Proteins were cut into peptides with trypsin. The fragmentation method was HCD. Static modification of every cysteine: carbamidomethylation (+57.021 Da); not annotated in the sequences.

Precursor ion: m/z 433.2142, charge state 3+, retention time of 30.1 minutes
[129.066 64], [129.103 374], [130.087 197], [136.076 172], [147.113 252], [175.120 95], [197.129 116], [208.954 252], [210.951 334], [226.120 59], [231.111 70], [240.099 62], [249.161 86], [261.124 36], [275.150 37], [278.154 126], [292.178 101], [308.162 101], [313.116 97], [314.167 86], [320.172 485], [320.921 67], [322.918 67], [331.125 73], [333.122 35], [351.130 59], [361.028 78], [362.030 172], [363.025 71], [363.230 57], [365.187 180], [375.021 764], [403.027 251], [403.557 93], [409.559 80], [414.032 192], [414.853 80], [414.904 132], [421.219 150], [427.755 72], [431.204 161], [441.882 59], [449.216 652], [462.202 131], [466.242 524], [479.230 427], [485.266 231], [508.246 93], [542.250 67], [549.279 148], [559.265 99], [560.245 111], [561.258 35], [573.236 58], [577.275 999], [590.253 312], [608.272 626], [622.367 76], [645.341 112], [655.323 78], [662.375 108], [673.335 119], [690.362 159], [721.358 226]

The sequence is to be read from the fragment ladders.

Precursor (3+) at m/z 433.2142: neutral mass 1296.621 Da.

y series, read from the C-terminus, starting from water plus a proton (19.018):
y1 147.113: +128.095 = K
y2 278.154: +131.041 = M
y3 365.187: +87.033 = S
y4 479.230: +114.043 = N
y5 608.272: +129.042 = E
y6 721.358: +113.086 = L/I
From the last y ion up to MH+: 576.27 = an unread stretch

Reading from the N-terminal end, the b series starts at a proton (1.007):
b2 320.172: +319.165 = a mass that would fit R + Y
b3 449.216: +129.044 = E
b4 577.275: +128.059 = Q
b5 690.362: +113.087 = L/I

Result: <319.165>EQLENSMK, incomplete where a mass is shown. L stands for leucine or isoleucine, which have the same mass.

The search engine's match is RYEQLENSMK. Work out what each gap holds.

319.165 Da is RY, whose residues add up to 319.164.
Whole peptide: calculated 1296.613 Da, measured 1296.621.

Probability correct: 99%
Annotation: y1-H2O 129.103; y1-NH3 130.087; Y immonium 136.076; y1 147.113; y4-H2O²⁺ 231.111; y2 278.154; a2 292.178; internal ENS-H2O 313.116; b2 320.172; internal ENS 331.125; internal NSM 333.122; y3 365.187; a3 421.219; b3-H2O 431.204; b3 449.216; y4-NH3 462.202; y4 479.230; a4 549.279; b4-H2O 559.265; b4-NH3 560.245; b4 577.275; y5 608.272; b5-NH3 673.335; b5 690.362; y6 721.358